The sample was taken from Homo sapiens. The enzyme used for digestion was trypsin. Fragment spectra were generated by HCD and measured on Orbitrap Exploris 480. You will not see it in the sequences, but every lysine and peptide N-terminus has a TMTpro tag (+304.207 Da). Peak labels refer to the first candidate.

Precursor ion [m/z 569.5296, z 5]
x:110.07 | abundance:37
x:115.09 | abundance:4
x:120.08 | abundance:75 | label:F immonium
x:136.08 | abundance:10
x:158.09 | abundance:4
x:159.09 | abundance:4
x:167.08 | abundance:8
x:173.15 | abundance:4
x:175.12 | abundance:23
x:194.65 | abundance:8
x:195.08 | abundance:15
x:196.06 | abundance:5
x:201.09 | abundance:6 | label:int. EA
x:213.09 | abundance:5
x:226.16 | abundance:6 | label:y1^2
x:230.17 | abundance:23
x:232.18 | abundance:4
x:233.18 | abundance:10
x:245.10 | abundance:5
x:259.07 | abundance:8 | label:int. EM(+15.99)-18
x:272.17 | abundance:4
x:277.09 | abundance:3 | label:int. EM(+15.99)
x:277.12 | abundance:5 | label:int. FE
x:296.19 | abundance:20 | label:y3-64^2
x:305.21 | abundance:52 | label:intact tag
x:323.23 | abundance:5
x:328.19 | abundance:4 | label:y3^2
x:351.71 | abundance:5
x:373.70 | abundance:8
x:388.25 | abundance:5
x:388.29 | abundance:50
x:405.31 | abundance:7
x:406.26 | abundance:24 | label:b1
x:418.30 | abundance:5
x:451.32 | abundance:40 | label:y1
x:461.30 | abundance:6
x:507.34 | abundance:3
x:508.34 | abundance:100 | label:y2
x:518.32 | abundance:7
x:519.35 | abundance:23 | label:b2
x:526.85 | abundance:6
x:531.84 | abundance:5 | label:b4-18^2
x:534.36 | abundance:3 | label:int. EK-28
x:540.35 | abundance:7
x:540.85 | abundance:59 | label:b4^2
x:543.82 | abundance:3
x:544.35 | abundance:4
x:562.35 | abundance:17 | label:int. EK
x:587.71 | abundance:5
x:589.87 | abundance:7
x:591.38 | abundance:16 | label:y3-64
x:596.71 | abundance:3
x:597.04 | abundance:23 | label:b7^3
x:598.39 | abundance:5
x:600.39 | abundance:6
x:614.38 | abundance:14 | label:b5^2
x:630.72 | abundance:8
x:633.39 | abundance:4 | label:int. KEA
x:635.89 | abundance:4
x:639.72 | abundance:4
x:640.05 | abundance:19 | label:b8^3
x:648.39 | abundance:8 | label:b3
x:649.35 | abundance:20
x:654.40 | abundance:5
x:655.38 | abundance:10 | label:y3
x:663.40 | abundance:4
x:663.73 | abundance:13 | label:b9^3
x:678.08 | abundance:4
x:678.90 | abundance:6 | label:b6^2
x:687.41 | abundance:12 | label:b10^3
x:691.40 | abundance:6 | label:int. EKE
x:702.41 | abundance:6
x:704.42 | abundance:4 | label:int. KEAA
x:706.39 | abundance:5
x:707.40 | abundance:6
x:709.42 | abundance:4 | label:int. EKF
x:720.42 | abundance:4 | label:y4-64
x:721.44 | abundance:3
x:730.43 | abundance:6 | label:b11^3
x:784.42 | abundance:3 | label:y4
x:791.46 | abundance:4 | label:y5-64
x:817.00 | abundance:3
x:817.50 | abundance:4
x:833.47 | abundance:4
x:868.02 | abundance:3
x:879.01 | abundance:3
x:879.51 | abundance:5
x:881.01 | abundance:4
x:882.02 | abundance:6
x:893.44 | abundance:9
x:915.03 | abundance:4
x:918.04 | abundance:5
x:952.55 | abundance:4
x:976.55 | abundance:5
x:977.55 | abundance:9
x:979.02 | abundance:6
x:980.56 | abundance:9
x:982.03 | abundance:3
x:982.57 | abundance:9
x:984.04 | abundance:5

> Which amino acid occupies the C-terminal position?
It is lysine (K).

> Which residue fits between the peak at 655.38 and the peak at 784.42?
The interval measures 129.04 and matches glutamate (E), residue mass 129.04.

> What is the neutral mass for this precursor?
2842.612 Da; that is (m/z − 1.00728) times 5.

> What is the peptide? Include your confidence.
TIEKFEKEAAEM(+15.99)GK
Posterior probability: 99%
Runners-up: nothing close

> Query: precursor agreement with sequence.
With a calculated m/z of 569.5324, the error comes to -4.9 ppm.

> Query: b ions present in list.
b1, b2, b3, b4, b5, b6, b7, b8, b9, b10 and b11.